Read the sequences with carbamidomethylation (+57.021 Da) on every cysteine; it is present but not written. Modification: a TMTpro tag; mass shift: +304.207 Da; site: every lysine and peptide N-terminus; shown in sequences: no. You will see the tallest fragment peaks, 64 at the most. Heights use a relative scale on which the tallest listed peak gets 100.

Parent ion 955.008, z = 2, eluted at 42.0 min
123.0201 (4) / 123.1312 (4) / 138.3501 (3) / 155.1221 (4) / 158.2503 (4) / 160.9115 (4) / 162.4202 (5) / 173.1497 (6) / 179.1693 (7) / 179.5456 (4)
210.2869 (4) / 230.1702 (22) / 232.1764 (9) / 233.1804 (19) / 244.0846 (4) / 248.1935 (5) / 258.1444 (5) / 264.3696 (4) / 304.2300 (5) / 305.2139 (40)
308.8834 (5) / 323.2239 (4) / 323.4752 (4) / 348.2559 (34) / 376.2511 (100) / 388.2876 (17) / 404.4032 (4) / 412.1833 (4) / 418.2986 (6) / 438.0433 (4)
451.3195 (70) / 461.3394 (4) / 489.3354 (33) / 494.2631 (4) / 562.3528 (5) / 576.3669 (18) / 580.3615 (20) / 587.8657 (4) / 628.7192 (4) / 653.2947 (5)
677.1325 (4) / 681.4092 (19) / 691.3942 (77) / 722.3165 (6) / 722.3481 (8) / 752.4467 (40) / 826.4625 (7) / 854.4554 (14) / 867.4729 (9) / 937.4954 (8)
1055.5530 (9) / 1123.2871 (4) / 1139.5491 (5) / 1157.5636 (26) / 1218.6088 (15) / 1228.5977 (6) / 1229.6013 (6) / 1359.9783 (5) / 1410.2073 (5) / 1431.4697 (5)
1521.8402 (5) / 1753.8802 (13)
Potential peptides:
#1 ALSDYTSDATEK, 99%
Modified residues: only the fixed ones; Chemical formula: C70[13C]14H135N15[15N]4O30; Protein: Methionine synthase reductase (Mtrr, Q498R1); Taxon: Rattus norvegicus; Observed mass: 1908.001 Da; Order taken from the database: T6-S7
Fragment ions:
m/z 305.2139: cleaved tag
m/z 348.2559: a1
m/z 376.2511: b1
m/z 451.3195: y1
m/z 461.3394: a2
m/z 489.3354: b2
m/z 562.3528: y2-H2O
m/z 576.3669: b3
m/z 580.3615: y2
m/z 681.4092: y3
m/z 691.3942: b4
m/z 752.4467: y4
m/z 826.4625: a5
m/z 854.4554: b5
m/z 867.4729: y5
m/z 937.4954: b6-H2O
m/z 1055.5530: y7
m/z 1139.5491: b8-H2O
m/z 1157.5636: b8
m/z 1218.6088: y8
m/z 1228.5977: b9
m/z 1229.6013: b9+i

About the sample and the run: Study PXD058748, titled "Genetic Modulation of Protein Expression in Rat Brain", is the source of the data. The sample derives from Rattus norvegicus. Experimental condition: material: whole brain. Digest: trypsin. Instrument: Orbitrap Fusion; fragmentation: HCD.